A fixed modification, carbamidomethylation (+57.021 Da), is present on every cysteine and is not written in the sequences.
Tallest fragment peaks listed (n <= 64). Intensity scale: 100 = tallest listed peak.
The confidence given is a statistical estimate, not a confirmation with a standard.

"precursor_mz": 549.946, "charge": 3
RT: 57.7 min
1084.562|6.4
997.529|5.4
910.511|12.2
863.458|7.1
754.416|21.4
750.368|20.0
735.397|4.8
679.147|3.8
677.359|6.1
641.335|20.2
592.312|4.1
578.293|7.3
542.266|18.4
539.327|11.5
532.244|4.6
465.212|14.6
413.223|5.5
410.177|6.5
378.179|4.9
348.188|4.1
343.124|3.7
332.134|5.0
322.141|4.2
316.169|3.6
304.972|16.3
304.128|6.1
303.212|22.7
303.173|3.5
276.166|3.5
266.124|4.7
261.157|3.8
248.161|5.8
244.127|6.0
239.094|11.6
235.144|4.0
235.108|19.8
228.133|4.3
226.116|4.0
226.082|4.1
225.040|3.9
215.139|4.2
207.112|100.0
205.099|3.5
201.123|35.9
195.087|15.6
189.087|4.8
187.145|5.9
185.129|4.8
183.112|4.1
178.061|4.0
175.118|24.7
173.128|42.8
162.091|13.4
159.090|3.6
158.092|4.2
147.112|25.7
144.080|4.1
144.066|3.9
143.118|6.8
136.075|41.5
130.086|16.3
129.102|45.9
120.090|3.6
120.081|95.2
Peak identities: {"Imm-F": 120.08, "y1-17": 158.09, "internal SL-28": 173.13, "y1": 175.12, "internal SL-18": 183.11, "internal SL": 201.12, "a2": 207.11, "internal SGV-18": 226.12, "b2": 235.11, "internal SGV": 244.13, "y2": 276.17, "b3-18": 304.13, "b3": 322.14, "internal FSL": 348.19, "y3": 413.22, "y4": 542.27, "y5": 641.34, "y6": 754.42, "y8": 910.51, "y9": 997.53, "y10": 1084.56}
Proposed sequence: SFSLESSGVLVEHTR
How sure: 99%
Next best: nothing close
Mods: none
Cleavages seen: 11 of 14
From protein: WD repeat-containing protein 90 (Wdr90, Q6ZPG2)
Residues: 830-844
Organism: Mus musculus
Neutral mass: 1646.816 Da

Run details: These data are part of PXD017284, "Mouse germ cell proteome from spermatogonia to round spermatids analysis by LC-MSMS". The sample was prepared from Mus musculus. Sample conditions: material: male germ cells; fraction: fraction 2. Enzyme: trypsin. For these measurements the instrument was Q Exactive HF and fragmentation was done by HCD.